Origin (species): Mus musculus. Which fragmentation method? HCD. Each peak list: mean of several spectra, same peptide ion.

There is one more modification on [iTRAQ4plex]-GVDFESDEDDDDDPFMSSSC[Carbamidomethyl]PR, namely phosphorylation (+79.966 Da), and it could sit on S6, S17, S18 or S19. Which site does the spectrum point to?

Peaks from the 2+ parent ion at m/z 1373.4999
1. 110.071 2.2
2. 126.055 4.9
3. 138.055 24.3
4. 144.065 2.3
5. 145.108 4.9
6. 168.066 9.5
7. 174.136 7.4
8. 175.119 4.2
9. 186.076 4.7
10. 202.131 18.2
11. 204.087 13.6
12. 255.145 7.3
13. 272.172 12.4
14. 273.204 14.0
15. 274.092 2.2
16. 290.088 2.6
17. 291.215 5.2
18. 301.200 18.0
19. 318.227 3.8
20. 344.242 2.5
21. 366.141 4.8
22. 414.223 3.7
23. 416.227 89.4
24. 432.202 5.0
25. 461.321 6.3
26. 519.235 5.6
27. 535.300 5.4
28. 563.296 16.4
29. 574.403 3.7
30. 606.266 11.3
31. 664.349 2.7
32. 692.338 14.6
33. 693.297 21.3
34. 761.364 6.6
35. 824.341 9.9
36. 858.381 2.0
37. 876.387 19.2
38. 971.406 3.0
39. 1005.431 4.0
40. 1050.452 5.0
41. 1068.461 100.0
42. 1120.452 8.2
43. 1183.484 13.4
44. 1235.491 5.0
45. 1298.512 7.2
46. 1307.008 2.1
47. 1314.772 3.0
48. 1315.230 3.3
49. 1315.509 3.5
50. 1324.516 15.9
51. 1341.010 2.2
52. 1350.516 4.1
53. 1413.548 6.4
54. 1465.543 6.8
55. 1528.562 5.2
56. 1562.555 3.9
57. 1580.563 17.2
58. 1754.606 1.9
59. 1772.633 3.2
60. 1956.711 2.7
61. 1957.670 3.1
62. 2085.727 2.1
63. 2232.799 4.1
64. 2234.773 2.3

Ion evidence (y6 at 693.297, y9 at 1068.461 and y10 at 1183.484) fits S6, not S17. S6 accounts for y6 at 693.297, y9 at 1068.461 and y10 at 1183.484, which S18 cannot do. What is seen for y6 at 693.297, y9 at 1068.461 and y10 at 1183.484 fits S6 and does not fit S19. The site is S6: [iTRAQ4plex]-GVDFES[Phospho]DEDDDDDPFMSSSC[Carbamidomethyl]PR.

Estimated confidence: 0.99
Explained peaks: y1 at 175.119; y2 at 272.172; y3 at 432.202; y4 at 519.235; y5 at 606.266; y6 at 693.297; y7 at 824.341; y8 at 971.406; y9 at 1068.461; y10 at 1183.484; y11 at 1298.512; y12 at 1413.548; y13 at 1528.562; y15 at 1772.633; b1 at 202.131; b2 at 301.200; b3 at 416.227; b4 at 563.296; b5 at 692.338; y2-NH3 at 255.145; y9-H2O at 1050.452; y18-H3PO4 at 2085.727; y19-H3PO4 at 2232.799; b6-H3PO4 at 761.364; b7-H3PO4 at 876.387; b8-H3PO4 at 1005.431; b9-H3PO4 at 1120.452; b10-H3PO4 at 1235.491; b11-H3PO4 at 1350.516; b12-H3PO4 at 1465.543; b13-H3PO4 at 1580.563; a1 at 174.136; a2 at 273.204; a4 at 535.300; a5 at 664.349; precursor-H3PO4++ at 1324.516; tag ion at 145.108